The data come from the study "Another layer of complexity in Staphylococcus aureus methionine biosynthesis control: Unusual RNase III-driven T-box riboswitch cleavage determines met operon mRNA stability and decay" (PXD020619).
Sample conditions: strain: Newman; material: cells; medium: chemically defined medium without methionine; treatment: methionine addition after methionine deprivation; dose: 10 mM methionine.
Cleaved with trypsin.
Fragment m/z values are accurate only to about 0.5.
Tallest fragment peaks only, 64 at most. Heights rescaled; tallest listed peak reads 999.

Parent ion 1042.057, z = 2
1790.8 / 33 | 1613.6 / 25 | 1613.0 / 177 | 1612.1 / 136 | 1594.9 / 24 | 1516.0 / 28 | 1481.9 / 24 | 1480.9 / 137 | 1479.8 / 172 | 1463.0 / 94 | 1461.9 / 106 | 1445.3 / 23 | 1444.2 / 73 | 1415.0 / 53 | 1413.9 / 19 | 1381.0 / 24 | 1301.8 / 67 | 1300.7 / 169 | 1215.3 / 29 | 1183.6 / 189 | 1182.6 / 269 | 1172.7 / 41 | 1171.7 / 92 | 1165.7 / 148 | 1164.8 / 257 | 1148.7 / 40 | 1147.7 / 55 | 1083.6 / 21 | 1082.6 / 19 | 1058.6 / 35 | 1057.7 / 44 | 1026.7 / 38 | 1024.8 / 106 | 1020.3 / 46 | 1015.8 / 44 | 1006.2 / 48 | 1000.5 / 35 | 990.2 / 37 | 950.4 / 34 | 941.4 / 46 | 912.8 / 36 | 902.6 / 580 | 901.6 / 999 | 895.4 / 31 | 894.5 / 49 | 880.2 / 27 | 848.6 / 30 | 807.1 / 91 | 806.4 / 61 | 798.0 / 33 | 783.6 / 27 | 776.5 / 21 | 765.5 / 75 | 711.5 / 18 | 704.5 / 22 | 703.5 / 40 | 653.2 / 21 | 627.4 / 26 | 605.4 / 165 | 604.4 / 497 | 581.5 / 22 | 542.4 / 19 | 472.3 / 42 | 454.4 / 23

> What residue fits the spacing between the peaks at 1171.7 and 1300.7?
They sit 129.0 apart, and that matches glutamate (E) (residue mass 129.0).

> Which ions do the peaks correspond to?
ion	m/z
b5-18	454.4
b5	472.3
y5	604.4
y5 isotope	605.4
y6	703.5
y6 isotope	704.5
b8-18	765.5
y15^2+	806.4
b9-18	894.5
b9-18 isotope	895.4
y8	901.6
y8 isotope	902.6
y9	1000.5
y10	1057.7
y10 isotope	1058.6
b11	1083.6
b12-18	1164.8
y11	1171.7
y11 isotope	1172.7
b12	1182.6
b12 isotope	1183.6
y12	1300.7
y12 isotope	1301.8
b15-18	1461.9
b15-18 isotope	1463.0
b15	1479.8
b15 isotope	1480.9
y15-17	1594.9
y15	1612.1

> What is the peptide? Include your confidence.
- AIEGTPTIENGVPTVPNVFK (99%)

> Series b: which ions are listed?
b5, b11, b12 and b15.

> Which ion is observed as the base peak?
Peak at m/z 901.6, assigned y8: the last 8 residues (PTVPNVFK), charge 1+.

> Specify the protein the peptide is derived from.
Capsular polysaccharide synthesis enzyme CapF (capF, A0A0H3KDF0), residues 183 to 202.

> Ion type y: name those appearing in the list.
y5, y6, y8, y9, y10, y11, y12 and y15.